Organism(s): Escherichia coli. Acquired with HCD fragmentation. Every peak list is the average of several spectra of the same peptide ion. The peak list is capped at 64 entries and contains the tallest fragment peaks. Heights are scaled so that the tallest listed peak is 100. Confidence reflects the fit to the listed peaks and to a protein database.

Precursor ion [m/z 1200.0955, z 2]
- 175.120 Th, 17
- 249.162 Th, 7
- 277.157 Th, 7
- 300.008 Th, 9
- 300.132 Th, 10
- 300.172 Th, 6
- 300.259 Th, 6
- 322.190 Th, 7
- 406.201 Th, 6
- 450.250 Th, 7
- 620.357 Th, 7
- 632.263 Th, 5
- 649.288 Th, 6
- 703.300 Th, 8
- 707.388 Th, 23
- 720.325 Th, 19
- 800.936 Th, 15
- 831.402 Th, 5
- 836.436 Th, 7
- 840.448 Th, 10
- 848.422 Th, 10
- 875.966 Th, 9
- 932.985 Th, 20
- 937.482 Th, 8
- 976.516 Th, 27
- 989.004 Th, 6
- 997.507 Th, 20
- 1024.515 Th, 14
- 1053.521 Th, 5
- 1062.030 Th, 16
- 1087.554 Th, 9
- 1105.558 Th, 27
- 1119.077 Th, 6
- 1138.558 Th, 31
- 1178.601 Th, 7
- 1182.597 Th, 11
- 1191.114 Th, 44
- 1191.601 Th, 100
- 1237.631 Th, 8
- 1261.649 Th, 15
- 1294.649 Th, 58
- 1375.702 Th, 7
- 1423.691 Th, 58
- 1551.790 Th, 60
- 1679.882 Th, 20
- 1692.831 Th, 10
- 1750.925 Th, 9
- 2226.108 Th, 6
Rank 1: YLEENAKKEGVNSTESGLQFR
P(correct): 99%
Intensity explained: 85% | From protein: FKBP-type 22 kDa peptidyl-prolyl cis-trans isomerase (fklB, P0A9L3) | Position in protein: 87-107 | Species: Escherichia coli | Residues the ladder does not order: Y1-L2, G17-L18
Peak assignments: 1191.601: precursor-NH3^2+; 1551.790: y14; 1294.649: y12; 1423.691: y13; 1138.558: y10; 976.516: b8; 1105.558: b9; 707.388: y6; 1679.882: y15; 997.507: y18^2+; 932.985: y17^2+; 720.325: b6; 175.120: y1; 1062.030: y19^2+; 1261.649: b11; 1024.515: y9; 840.448: y15^2+; 1692.831: b15; 848.422: b7; 875.966: y16^2+; 1750.925: y16; 1087.554: b9-H2O; 1237.631: y11; 937.482: y8; 703.300: b6-NH3; 450.250: y3; 277.157: b2; 836.436: y7; 322.190: y2; 1375.702: b12; 620.357: y5; 249.162: a2; 649.288: b5; 989.004: y18-NH3^2+; 406.201: b3; 1053.521: y19-NH3^2+; 831.402: b7-NH3; 632.263: b5-NH3